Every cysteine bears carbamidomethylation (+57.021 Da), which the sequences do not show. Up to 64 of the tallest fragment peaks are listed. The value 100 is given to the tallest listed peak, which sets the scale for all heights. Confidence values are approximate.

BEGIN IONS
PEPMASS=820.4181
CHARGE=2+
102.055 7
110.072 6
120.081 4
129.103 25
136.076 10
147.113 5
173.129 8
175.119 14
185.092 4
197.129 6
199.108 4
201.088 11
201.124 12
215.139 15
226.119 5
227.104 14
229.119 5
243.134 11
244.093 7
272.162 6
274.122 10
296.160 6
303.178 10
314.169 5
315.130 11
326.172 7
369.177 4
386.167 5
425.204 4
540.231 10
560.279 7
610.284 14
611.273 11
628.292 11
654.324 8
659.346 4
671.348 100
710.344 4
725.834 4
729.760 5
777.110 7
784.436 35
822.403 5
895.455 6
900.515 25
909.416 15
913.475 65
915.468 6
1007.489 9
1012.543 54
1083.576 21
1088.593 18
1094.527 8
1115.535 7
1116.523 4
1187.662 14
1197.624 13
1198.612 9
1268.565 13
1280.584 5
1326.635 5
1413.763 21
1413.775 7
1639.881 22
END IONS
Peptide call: ELAENAVEIPAAEQR [0.99]
Modifications: none; Elemental formula: C69H114N20O26; Calculated monoisotopic mass: 1638.8213 Da; Error: +0.2 ppm; Share of listed intensity explained: 58%; Bonds covered: 10 of 14; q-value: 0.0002; From protein: Ubiquitin-like protein DSK2, putative (Tb10.70.2220, Q38BA3); Protein positions: 29-43; Species: Trypanosoma brucei; Neutral mass: 1638.822 Da
Peak assignments: y6 = 671.35 | y8 = 913.48 | y9 = 1012.54 | y7 = 784.44 | y10 = 1083.58 | a2 = 215.14 | y1 = 175.12 | b6-H2O = 610.28 | y11 = 1197.62 | int. VE-CO = 201.12 | b2 = 243.13 | b6-NH3 = 611.27 | int. AEN = 315.13 | int. AE = 201.09 | b6 = 628.29 | y2 = 303.18 | b5-NH3 = 540.23 | y6-NH3 = 654.32 | a1 = 102.06 | int. EN = 244.09 | b3-H2O = 296.16 | int. AENA = 386.17 | int. VE = 229.12 | b3 = 314.17 | b4-H2O = 425.20 | int. PAAE = 369.18

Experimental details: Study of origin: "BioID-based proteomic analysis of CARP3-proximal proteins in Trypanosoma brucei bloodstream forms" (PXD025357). Sample source (organism): Trypanosoma brucei. Conditions of this sample: material: cells; time: bloodstream form. The protease used was trypsin. MS/MS acquired on Q Exactive. These are deconvoluted peaks, so an ion of higher charge, the precursor included, can appear at its 1+ m/z.